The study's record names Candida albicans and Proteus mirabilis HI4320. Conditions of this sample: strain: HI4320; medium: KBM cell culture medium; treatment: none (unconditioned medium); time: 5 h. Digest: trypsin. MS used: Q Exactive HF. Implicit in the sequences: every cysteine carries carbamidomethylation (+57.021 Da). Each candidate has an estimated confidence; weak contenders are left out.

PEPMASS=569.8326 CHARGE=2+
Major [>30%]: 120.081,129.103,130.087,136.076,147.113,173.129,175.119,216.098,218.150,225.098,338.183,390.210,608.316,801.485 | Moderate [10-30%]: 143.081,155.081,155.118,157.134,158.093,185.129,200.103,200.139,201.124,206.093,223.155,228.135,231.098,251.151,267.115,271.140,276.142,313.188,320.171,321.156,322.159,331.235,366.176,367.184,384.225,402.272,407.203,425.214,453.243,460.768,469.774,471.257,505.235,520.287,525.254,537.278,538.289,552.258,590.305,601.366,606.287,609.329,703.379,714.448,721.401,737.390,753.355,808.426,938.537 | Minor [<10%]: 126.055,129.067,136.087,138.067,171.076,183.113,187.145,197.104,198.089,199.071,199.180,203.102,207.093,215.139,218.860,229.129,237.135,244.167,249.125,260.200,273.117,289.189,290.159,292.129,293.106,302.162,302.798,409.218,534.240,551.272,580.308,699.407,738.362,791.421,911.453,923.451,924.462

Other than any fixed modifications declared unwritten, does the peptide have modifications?
Negative.

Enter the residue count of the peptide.
Residues: 11.

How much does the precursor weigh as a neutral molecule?
1137.651 Da = 2 × (m/z − 1.00728).

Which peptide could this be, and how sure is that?
TVHSLAQALAK, probability 99%

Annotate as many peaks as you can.
147.11 → y1
218.15 → y2
331.24 → y3
402.27 → y4
601.37 → y6
714.45 → y7
801.49 → y8
938.54 → y9
469.77 → y9 2+
201.12 → b2
338.18 → b3
425.21 → b4
538.29 → b5
609.33 → b6
737.39 → b7
808.43 → b8
129.10 → y1-H2O
130.09 → y1-NH3
200.14 → y2-H2O
460.77 → y9-H2O 2+
183.11 → b2-H2O
320.17 → b3-H2O
407.20 → b4-H2O
520.29 → b5-H2O
173.13 → a2
271.14 → int AQA
313.19 → int LAQ
384.23 → int LAQA
409.22 → int HSLA